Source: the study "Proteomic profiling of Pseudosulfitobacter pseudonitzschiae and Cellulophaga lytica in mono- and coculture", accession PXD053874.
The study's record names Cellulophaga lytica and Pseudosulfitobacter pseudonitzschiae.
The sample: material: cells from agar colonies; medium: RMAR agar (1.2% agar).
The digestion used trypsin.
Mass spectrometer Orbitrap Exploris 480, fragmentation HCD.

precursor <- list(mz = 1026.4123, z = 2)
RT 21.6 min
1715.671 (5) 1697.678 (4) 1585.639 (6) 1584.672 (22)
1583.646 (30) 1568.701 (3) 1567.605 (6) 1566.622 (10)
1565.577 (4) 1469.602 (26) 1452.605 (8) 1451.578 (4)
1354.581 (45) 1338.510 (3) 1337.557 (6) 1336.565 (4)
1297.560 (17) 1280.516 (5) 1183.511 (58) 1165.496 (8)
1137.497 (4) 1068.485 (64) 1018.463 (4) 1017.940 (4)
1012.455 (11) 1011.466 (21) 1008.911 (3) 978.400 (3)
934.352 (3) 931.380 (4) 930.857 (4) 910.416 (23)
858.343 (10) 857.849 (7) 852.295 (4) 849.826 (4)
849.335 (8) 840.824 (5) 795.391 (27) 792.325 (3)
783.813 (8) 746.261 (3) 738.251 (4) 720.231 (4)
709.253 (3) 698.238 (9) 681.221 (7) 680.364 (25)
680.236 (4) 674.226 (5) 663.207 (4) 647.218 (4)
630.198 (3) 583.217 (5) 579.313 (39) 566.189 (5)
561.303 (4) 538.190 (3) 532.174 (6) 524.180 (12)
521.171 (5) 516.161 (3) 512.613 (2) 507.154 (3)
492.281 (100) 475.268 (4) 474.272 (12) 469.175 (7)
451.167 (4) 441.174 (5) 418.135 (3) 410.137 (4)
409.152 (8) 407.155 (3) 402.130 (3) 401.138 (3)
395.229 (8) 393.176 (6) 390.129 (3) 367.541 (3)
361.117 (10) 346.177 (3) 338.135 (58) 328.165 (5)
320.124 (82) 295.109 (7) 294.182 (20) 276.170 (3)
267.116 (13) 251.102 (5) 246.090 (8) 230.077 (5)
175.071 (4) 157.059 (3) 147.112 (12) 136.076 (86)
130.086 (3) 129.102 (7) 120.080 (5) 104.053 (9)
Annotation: 147.112 -> y1 +K; 294.182 -> y2 +F; 395.229 -> y3 +T; 492.281 -> y4 +P; 579.313 -> y5 +S; 680.364 -> y6 +T; 795.391 -> y7 +D; 910.416 -> y8 +D; 1011.466 -> y9 +T; 1068.485 -> y10 +G; 1183.511 -> y11 +N(+0.98); 1297.560 -> y12 +N; 1354.581 -> y13 +G; 1469.602 -> y14 +D; 1583.646 -> y15 +N; 792.325 -> y15^2; 857.849 -> y16^2 +M; 175.071 -> b2 +SS; 338.135 -> b3 +Y; 469.175 -> b4 +M; 583.217 -> b5 +N; 698.238 -> b6 +D; 129.102 -> y1-18; 130.086 -> y1-17; 276.170 -> y2-18; 474.272 -> y4-18; 561.303 -> y5-18; 1165.496 -> y11-18; 1280.516 -> y12-17; 1336.565 -> y13-18; 1337.557 -> y13-17; 1451.578 -> y14-18; 1566.622 -> y15-17; 783.813 -> y15-17^2; 1697.678 -> y16-17; 849.335 -> y16-17^2; 930.857 -> y17-17^2; 157.059 -> b2-18; 320.124 -> b3-18; 451.167 -> b4-18; 566.189 -> b5-17; 680.236 -> b6-18; 681.221 -> b6-17; 230.077 -> int(ND); 246.090 -> int(MN); 251.102 -> int(SY); 267.116 -> int(YM-28); 295.109 -> int(YM); 328.165 -> int(PTF-18); 346.177 -> int(PTF); 361.117 -> int(MND); 409.152 -> int(YMN); 524.180 -> int(YMND); 104.053 -> imm M; 120.080 -> imm F; 136.076 -> imm Y; 858.343 -> y16^2 iso1
Putative peptide: SSYMNDGNN(+0.98)GTDDTSPTFK (very strong, 99%)
Mods: deamidation on N9 | Theoretical neutral mass: 2050.8062 Da | Intensity explained: 84% | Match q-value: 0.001 | Source protein: Putative regulatory protein (Celly_1071, F0REU5) | Location: 37-55 | Order not fixed by the main ion series: none